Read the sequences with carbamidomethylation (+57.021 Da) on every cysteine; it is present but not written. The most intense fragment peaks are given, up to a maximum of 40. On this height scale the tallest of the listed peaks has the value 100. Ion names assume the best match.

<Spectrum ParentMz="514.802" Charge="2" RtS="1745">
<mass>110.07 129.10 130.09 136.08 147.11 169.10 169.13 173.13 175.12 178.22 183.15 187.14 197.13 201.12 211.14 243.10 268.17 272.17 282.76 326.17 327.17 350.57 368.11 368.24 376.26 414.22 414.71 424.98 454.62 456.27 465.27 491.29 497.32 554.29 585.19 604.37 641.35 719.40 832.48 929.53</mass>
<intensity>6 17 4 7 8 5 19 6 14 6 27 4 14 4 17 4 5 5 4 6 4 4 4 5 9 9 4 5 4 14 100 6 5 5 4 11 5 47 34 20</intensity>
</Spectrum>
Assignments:
m/z 147.11: y1 +K
m/z 376.26: y3 +KT
m/z 491.29: y4 +D
m/z 604.37: y5 +I
m/z 719.40: y6 +D
m/z 832.48: y7 +I
m/z 929.53: y8 +P
m/z 465.27: y8²⁺
m/z 197.13: b2 +VP
m/z 129.10: y1-H2O
m/z 130.09: y1-NH3
m/z 456.27: y8-H2O²⁺
m/z 169.13: a2
m/z 183.15: PI-CO internal
m/z 211.14: PI internal
m/z 326.17: PID internal
m/z 554.29: PIDID internal
Peptide matches:
1. VPIDIDKTK [0.99]
Mods: none; Molecular formula: C46H81N11O15; Theoretical neutral mass: 1027.5914 Da; Matched intensity: 74%; Cleavages seen: 7 of 8; Organism: Homo sapiens; Measured neutral mass: 1027.589 Da; Cleavage: one end was not made by the enzyme

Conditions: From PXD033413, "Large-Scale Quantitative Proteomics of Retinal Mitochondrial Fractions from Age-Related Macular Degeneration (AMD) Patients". Organism: Homo sapiens. Conditions of this sample: material: retinal pigment epithelium, organelle-enriched fraction; clinical group: no AMD (Minnesota Grading System stage 1). Digested with trypsin. Run on Orbitrap Fusion Lumos.